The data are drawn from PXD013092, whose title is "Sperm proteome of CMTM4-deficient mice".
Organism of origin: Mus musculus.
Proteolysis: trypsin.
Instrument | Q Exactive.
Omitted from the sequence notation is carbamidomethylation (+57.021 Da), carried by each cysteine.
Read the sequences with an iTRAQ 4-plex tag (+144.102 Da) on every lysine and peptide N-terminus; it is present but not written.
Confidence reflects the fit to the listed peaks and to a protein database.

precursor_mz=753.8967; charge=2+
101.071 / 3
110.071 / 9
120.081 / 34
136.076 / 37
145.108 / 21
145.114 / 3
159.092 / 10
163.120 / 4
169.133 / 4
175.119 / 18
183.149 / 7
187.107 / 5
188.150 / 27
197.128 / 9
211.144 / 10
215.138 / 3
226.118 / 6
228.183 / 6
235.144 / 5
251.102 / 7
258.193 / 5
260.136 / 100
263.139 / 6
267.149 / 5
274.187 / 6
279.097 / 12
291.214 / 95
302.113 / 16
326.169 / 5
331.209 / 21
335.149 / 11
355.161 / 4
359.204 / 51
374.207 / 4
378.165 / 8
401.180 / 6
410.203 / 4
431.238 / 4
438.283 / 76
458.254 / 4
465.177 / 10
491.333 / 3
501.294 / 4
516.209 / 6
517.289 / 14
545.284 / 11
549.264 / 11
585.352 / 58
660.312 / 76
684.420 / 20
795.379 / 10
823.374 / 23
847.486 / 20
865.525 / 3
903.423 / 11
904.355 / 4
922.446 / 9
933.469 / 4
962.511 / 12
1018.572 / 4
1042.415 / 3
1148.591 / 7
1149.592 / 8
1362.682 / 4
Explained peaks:
291.214 y(1) +K
438.283 y(2) +F
585.352 y(3) +F
684.420 y(4) +V
847.486 y(5) +Y
962.511 y(6) +D
1148.591 y(7) +W
260.136 b(1) +D
359.204 b(2) +V
545.284 b(3) +W
660.312 b(4) +D
823.374 b(5) +Y
922.446 b(6) +V
274.187 y(1)-NH3
331.209 a(2)
517.289 a(3)
795.379 a(5)
235.144 internal-YV-CO
251.102 internal-DY-CO
263.139 internal-YV
279.097 internal-DY
302.113 internal-WD
378.165 internal-DYV
401.180 internal-VWD
465.177 internal-WDY
120.081 imm(F)
136.076 imm(Y)
159.092 imm(W)
145.108 whole tag
1149.592 y(7) isotope
Peptide: DVWDYVFFK
ID confidence: confident
Could also be: none close
PTMs: only the fixed ones
Chemical formula: C70[13C]6H103N13[15N]2O17
Monoisotopic mass: 1505.7798 Da
Matched intensity: 78%
Cleavages seen: 8 of 8
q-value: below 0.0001
Protein: Leucine--tRNA ligase, cytoplasmic (Lars1, Q8BMJ2)
Protein positions: 635-643
Organism: Mus musculus
Measured neutral mass: 1505.779 Da